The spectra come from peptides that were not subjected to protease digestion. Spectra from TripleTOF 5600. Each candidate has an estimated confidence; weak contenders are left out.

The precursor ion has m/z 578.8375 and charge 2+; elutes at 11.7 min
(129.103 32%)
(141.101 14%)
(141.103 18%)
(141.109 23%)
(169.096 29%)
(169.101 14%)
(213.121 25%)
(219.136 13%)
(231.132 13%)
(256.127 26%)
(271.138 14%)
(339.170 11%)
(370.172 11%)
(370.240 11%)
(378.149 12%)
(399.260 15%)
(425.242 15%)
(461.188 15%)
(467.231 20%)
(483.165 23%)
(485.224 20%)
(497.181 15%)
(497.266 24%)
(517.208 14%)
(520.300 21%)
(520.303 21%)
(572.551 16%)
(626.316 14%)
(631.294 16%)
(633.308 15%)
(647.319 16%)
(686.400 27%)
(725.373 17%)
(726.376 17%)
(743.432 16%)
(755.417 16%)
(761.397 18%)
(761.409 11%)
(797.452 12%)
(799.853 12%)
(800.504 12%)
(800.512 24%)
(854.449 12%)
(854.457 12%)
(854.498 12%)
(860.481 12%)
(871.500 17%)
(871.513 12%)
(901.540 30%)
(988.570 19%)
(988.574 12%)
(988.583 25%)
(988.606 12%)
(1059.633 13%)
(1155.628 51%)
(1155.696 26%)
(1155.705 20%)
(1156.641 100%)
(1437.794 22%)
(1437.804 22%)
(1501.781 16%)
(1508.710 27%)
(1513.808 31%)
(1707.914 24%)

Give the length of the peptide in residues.
Residue count: 13.

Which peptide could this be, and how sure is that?
PASTGAAKAVGKV, probability 99%

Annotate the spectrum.
901.540 y10; 169.096 b2; 256.127 b3; 988.583 y11; 520.300 b12(2+); 467.231 b6-18; 485.224 b6; 141.103 a2; 755.417 b9; 1059.633 y12; 854.457 b10; 800.504 y9; 370.240 int. AKAV; 339.170 b4-18

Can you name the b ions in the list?
b2, b3, b6, b9, b10 and b12.

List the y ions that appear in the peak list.
y9, y10, y11 and y12.